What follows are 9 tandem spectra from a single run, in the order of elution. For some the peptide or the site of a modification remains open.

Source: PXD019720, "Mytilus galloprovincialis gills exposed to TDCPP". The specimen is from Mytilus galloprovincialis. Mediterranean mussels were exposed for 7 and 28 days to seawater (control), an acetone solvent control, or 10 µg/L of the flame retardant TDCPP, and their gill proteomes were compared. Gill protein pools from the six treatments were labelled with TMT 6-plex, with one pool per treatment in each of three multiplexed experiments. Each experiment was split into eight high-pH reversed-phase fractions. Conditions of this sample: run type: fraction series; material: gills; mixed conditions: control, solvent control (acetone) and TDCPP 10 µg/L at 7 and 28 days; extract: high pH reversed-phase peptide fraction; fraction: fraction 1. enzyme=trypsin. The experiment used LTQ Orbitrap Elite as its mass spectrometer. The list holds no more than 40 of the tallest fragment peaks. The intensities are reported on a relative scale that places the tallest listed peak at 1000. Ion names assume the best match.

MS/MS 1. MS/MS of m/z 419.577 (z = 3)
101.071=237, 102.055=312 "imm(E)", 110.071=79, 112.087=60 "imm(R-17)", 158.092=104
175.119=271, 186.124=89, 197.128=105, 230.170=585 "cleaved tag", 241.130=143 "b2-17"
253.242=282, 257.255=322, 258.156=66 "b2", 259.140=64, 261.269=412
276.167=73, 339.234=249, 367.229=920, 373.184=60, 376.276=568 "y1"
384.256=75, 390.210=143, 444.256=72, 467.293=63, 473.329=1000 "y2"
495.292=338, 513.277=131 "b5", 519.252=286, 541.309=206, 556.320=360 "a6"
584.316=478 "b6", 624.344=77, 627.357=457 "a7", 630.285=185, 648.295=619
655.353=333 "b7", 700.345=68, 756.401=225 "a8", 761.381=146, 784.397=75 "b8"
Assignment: TRPASAAEPK[TMT6plex] (very strong)
Share of listed intensity explained: 46%
Protein's organism: Mytilus galloprovincialis

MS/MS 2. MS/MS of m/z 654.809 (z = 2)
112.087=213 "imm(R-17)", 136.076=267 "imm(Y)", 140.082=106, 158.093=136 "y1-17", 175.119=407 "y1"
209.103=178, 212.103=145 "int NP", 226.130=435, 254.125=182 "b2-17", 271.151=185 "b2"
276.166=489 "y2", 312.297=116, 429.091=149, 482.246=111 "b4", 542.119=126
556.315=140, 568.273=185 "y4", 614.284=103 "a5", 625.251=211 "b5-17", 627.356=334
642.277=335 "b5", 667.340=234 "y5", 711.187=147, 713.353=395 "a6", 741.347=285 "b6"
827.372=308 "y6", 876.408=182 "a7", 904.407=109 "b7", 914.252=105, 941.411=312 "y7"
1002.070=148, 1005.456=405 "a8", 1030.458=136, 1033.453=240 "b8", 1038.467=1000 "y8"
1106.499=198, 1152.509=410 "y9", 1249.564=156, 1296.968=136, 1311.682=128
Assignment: RNPNC[Carbamidomethyl]VYETR (very strong)
Share of listed intensity explained: 71%
Protein's organism: Mytilus galloprovincialis

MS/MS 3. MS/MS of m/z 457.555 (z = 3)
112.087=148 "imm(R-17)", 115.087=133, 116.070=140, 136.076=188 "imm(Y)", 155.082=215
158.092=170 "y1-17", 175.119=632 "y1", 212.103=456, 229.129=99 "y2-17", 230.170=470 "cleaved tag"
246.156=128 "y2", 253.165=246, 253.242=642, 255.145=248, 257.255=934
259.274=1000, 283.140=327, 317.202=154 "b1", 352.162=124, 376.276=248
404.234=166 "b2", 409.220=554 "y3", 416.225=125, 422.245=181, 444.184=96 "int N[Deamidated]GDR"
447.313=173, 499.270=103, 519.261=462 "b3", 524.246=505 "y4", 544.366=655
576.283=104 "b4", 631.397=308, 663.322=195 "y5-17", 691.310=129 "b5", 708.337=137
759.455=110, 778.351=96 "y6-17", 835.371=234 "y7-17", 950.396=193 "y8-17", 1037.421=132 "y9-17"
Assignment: [TMT6plex]-SSN[Deamidated]GDRDYAR (very strong)
Share of listed intensity explained: 43%
Protein's organism: Mytilus galloprovincialis

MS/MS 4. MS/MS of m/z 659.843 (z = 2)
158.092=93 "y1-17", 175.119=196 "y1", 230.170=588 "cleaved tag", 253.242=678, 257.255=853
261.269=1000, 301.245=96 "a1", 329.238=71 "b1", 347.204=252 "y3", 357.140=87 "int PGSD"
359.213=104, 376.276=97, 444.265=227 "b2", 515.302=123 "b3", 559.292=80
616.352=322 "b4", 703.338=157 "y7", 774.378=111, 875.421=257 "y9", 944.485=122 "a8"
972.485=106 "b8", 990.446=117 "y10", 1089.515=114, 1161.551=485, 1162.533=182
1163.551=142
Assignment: [TMT6plex]-VN[Deamidated]ATPGSDATR (very strong)
Share of listed intensity explained: 42%
Protein's organism: Mytilus galloprovincialis

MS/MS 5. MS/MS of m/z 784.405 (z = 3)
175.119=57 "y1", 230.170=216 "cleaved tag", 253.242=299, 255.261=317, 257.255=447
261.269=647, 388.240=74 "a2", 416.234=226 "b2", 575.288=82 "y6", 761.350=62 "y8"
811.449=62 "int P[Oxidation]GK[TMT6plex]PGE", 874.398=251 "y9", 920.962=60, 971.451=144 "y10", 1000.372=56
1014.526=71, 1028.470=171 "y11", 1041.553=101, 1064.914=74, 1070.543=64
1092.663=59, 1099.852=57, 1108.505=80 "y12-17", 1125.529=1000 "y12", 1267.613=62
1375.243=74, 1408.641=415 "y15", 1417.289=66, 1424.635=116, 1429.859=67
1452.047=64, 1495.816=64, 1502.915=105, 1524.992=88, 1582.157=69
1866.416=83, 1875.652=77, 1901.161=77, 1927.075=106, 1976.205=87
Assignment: [TMT6plex]-GEP[Oxidation]GK[TMT6plex]PGEPGPP[Oxidation]GEAGNTGR (very weak) or [TMT6plex]-GEPGK[TMT6plex]P[Oxidation]GEPGPP[Oxidation]GEAGNTGR (very weak)

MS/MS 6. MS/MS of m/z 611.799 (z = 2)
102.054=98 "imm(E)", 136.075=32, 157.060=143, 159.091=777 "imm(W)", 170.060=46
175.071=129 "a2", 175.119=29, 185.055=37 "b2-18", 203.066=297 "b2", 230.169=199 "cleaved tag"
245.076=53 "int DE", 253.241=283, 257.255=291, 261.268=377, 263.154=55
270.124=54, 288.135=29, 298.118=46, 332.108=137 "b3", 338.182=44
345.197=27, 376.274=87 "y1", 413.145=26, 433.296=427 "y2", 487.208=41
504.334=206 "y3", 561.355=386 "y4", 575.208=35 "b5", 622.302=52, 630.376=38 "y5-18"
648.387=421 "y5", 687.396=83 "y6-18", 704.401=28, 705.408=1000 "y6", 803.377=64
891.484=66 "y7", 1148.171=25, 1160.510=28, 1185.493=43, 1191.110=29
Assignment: SDEWGSGAGK[TMT6plex] (very strong)
Share of listed intensity explained: 71%

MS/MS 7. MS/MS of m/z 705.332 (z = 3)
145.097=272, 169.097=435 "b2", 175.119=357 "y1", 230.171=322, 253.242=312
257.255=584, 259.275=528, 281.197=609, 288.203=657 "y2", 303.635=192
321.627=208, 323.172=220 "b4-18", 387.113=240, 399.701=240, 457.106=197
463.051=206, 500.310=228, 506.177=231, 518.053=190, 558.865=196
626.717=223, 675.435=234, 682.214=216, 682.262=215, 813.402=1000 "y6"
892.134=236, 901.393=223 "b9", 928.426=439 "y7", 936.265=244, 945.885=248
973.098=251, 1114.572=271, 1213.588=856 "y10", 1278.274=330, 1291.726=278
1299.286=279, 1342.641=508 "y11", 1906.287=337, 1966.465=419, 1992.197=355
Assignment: PAATTDSQETAIDC[Carbamidomethyl]LHDLR (strong)
Share of listed intensity explained: 35%
Protein's organism: Mytilus galloprovincialis

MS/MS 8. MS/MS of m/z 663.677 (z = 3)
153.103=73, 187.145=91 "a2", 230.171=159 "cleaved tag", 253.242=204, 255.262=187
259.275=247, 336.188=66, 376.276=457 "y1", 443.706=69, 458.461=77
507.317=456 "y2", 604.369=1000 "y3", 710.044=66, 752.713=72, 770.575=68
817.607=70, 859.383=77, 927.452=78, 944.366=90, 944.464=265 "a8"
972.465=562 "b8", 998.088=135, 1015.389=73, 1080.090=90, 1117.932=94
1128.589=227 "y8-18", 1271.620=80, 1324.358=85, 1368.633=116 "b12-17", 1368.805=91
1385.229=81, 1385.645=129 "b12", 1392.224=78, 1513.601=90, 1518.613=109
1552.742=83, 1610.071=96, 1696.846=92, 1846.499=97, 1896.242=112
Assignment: LTDEIRDEIANDPMK[TMT6plex] (moderate)

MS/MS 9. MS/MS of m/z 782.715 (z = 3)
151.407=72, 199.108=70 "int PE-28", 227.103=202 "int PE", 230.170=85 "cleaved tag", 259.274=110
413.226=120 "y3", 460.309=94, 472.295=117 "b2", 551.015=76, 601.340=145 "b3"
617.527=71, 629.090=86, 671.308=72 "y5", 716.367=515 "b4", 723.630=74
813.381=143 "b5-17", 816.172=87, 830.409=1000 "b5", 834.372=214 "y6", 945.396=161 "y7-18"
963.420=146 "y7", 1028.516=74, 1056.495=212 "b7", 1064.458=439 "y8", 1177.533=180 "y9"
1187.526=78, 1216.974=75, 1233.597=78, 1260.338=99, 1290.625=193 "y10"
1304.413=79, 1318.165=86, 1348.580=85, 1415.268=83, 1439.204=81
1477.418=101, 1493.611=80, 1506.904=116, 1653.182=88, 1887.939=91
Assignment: [TMT6plex]-EIEN[Deamidated]NPELLTEYEEHTR (very strong)
Share of listed intensity explained: 67%
Protein's organism: Mytilus galloprovincialis